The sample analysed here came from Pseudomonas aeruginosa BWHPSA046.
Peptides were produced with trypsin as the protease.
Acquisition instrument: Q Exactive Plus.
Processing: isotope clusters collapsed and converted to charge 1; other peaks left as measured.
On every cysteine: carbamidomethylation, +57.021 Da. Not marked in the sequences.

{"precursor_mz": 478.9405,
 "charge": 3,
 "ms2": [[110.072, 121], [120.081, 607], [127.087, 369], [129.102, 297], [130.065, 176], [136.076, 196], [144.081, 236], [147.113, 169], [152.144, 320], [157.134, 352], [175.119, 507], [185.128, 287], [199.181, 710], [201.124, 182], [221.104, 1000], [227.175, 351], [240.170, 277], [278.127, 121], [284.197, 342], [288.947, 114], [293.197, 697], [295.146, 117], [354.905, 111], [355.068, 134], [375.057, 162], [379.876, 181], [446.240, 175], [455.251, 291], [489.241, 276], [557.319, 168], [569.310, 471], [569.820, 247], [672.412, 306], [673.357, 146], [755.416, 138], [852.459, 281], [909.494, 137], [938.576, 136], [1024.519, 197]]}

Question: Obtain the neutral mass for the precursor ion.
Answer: Evaluating 3 × (m/z − 1.00728) gives 1433.800 Da.

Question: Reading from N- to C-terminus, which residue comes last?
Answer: Arginine, R.

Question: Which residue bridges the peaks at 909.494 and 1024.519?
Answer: The peaks are 115.025 apart, matching aspartate (D) with residue mass 115.027.

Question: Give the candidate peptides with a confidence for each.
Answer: LLALDGPTGTLAHR
Confidence: confident
Also possible: none in contention

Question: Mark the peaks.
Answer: 110.07 H immonium, 175.12 y1, 199.18 a2, 227.18 b2, 446.24 y9-H2O^2, 455.25 y9^2, 569.31 y11^2, 755.42 y7, 852.46 y8, 909.49 y9, 1024.52 y10

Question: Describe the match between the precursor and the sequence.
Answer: The theoretical value, m/z 478.9403, yields a relative error of +0.4 ppm.

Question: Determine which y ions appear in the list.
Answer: y1, y7, y8, y9, y10 and y11.

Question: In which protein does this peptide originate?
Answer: S-adenosylmethionine:tRNA ribosyltransferase-isomerase (queA, Q9HXH8), residues 28 to 41.